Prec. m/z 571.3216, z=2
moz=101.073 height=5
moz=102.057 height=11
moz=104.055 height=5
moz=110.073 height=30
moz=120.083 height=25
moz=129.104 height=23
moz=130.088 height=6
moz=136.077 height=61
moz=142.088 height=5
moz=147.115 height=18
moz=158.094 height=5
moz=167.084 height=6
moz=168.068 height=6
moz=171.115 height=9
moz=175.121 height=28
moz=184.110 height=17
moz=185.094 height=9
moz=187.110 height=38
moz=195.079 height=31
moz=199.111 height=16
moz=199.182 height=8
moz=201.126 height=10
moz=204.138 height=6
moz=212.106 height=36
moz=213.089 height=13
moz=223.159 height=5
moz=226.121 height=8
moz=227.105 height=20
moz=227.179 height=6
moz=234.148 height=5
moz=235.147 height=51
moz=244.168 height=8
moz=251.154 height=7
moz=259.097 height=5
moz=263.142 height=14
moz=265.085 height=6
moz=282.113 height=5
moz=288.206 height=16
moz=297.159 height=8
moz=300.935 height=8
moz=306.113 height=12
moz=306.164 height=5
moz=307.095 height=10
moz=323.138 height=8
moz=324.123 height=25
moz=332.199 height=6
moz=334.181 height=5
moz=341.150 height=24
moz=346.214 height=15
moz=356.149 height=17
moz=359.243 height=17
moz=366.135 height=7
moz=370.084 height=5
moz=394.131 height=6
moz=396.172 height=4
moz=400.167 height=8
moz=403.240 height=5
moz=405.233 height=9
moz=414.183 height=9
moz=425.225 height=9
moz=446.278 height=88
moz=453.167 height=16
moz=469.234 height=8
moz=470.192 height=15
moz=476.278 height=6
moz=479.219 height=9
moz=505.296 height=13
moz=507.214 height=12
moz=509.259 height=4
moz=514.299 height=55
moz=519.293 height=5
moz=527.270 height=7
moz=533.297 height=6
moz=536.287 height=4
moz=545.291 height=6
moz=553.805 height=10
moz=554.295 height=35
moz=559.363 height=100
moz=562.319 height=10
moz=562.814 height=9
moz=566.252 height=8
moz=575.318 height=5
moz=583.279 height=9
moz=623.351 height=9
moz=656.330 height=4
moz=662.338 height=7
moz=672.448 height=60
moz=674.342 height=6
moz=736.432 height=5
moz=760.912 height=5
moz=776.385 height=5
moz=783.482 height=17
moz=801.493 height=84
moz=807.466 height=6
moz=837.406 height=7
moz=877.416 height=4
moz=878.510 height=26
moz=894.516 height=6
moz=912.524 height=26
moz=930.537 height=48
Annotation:
- 175.121: y1
- 288.206: y2
- 359.243: y3
- 446.278: y4
- 559.363: y5
- 672.448: y6
- 801.493: y7
- 930.537: y8
- 514.299: y9++
- 212.106: b2
- 341.150: b3
- 470.192: b4
- 583.279: b5
- 158.094: y1-NH3
- 783.482: y7-H2O
- 912.524: y8-H2O
- 505.296: y9-H2O++
- 195.079: b2-NH3
- 323.138: b3-H2O
- 324.123: b3-NH3
- 453.167: b4-NH3
- 566.252: b5-NH3
- 837.406: b8-NH3
- 184.110: a2
- 562.319: parent-H2O++
- 562.814: parent-NH3++
- 199.111: internal PE-CO
- 199.182: internal LI-CO
- 201.126: internal IS
- 227.105: internal PE
- 227.179: internal LI
- 259.097: internal EE
- 356.149: internal PEE
- 469.234: internal PEEL
- 102.057: E immonium
Interpretation: NPEELISALR (99%)
PTMs: none; Molecular formula: C49H84N14O17; Calculated monoisotopic mass: 1140.6139 Da; Precursor error: +12.9 ppm; Explained intensity: 56%; Stretches of unproven order: none
Probable co-eluting peptide: EFHLFYPNEQVMR/3 at m/z 570.62, with y2 306.164, y3 405.233, b3 414.183, b4 527.270, y5 662.338, b5 674.342, y6 776.385

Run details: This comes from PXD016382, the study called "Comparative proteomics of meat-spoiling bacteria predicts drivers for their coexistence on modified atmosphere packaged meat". Recorded for this sample: material: bacterial cells; medium: meat simulation medium; time: exponential growth phase. Enzyme: trypsin. How were the spectra acquired? On Q Exactive HF-X, using HCD.